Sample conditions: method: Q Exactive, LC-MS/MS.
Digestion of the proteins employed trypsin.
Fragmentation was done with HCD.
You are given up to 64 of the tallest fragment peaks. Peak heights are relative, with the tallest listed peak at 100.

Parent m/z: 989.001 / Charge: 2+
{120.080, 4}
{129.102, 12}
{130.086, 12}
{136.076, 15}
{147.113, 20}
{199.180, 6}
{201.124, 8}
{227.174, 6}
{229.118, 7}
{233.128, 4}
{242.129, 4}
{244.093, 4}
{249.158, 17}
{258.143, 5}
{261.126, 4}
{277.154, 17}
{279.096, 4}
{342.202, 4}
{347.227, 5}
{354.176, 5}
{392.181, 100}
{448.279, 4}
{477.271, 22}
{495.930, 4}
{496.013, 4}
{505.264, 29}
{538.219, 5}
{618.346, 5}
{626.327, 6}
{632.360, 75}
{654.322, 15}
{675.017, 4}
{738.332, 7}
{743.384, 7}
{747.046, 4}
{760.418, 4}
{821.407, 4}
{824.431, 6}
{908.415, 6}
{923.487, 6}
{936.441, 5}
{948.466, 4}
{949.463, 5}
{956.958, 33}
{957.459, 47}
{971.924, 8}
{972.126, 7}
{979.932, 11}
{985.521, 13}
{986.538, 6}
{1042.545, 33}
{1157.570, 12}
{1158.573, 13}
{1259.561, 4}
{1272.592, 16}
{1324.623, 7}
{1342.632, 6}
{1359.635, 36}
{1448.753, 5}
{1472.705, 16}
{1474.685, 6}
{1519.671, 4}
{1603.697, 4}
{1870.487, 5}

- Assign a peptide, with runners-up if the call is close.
  1. IYDILSDN[Deamidated]GPQQPSTTVK, highly likely, 90%

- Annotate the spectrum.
  147.113 = y1 +K, 347.227 = y3 +TV, 448.279 = y4 +T, 632.360 = y6 +PS, 760.418 = y7 +Q, 985.521 = y9 +PQ, 1042.545 = y10 +G, 1157.570 = y11 +N[Deamidated], 1272.592 = y12 +D, 1359.635 = y13 +S, 1472.705 = y14 +L, 277.154 = b2 +IY, 392.181 = b3 +D, 505.264 = b4 +I, 618.346 = b5 +L, 129.102 = y1-H2O, 130.086 = y1-NH3, 743.384 = y7-NH3, 249.158 = a2, 477.271 = a4, 199.180 = internal IL-CO, 201.124 = internal LS, 227.174 = internal IL, 229.118 = internal DI, 279.096 = internal YD, 342.202 = internal DIL, 354.176 = internal PQQ, 136.076 = Imm-Y, 1158.573 = y11 13C